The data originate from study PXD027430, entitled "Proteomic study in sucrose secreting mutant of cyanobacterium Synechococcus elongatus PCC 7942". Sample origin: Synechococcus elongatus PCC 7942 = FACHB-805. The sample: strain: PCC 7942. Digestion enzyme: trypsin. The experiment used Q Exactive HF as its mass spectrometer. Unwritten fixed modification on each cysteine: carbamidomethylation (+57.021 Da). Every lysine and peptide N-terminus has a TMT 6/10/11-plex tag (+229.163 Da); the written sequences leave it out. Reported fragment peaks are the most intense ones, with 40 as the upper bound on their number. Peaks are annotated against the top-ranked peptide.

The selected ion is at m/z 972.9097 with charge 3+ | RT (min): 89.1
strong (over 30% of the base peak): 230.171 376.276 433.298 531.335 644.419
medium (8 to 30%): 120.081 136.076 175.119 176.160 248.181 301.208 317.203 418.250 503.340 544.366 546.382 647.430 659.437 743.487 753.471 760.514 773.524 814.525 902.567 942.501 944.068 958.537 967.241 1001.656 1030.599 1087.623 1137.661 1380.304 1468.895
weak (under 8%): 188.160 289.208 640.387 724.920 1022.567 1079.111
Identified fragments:
y1 376.276
y2 433.298
y3 546.382
y4 647.430
y5 760.514
y7 1001.656
y12 1468.895
y15(2+) 944.068
y18(2+) 1087.623
b1 317.203
b2 418.250
b3 531.335
b4 644.419
b5 743.487
b6 814.525
b8 1030.599
b11(2+) 724.920
b16(2+) 958.537
b17(2+) 1022.567
b18(2+) 1079.111
a1 289.208
a3 503.340
parent-NH3(3+) 967.241
imm(Y) 136.076
intact tag 230.171
Peptide candidates:
1. STLLVATDVYRPAAIDQLITLGK | almost certain
Modifications: only the fixed ones | Molecular formula: C127[13C]8H228N30[15N]2O38 | Mass error: -1.0 ppm | Bond coverage: 15 of 22 | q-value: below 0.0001 | Order taken from the database: T7-D8, V9-R11, P12-D16